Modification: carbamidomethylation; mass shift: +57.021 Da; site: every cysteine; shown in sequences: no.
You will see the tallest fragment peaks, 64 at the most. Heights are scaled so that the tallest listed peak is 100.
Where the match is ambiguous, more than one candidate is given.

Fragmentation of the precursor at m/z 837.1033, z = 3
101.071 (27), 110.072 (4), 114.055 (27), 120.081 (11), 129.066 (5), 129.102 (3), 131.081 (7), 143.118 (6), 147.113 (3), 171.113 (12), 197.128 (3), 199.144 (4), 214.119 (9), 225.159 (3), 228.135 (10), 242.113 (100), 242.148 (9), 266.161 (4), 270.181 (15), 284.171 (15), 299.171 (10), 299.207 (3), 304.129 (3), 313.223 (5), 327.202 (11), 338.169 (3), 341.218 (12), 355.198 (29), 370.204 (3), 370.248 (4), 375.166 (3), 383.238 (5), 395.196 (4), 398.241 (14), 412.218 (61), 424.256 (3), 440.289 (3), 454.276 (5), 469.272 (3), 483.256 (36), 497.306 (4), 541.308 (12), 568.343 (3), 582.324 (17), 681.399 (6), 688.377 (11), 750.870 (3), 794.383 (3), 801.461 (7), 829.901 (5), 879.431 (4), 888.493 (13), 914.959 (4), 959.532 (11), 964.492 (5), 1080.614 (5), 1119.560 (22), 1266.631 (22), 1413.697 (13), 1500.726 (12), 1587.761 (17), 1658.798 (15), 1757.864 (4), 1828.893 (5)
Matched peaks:
- 242.113: b2
- 412.218: b4
- 483.256: b5
- 355.198: b3
- 101.071: imm. Q
- 114.055: b1
- 1266.631: y11
- 1119.560: y10
- 1587.761: y14
- 582.324: b6
- 284.171: y2
- 1658.798: y15
- 270.181: int. AVV
- 888.493: y8
- 1413.697: y12
- 171.113: int. LG
- 1500.726: y13
- 341.218: int. LGAV
- 541.308: y5
- 688.377: y6
- 327.202: a3
- 959.532: y9
- 120.081: imm. F
- 228.135: int. GAV
- 299.171: int. QLG
- 242.148: int. QL
- 214.119: a2
- 801.461: y7
- 143.118: int. LG-CO
- 829.901: y15^2
- 964.492: y18^2
- 1828.893: y17
- 383.238: y3
- 129.066: int. GA
- 454.276: y4
- 266.161: y2-H2O
- 395.196: b4-NH3
- 879.431: y16^2
- 914.959: y17^2
- 110.072: imm. H
- 1757.864: y16
- 199.144: int. VV
- 794.383: y14^2
- 147.113: y1
- 129.102: y1-H2O
- 338.169: b3-NH3
- 750.870: y13^2
Assignment: (ac)-AQLGAVVAVASSFFCASLFSAVHK
Certainty: 0.99
Close rivals: nothing close
Modified residues: acetylation on the N-terminus
Theoretical neutral mass: 2508.2835 Da
Precursor mass error: +1.8 ppm
Explained intensity: 90%
Backbone bonds with an ion: 23 of 23
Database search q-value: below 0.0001
From protein: Erlin-2 (Erlin2, Q8BFZ9)
Position in protein: 2-25
Species: Mus musculus
Measured neutral mass: 2508.288 Da

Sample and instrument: The origin of the sample is Mus musculus. Sample conditions: genotype: wild type; material: kidney; extract: integral membrane fraction (carbonate-extracted); time: adult. The digestion used trypsin.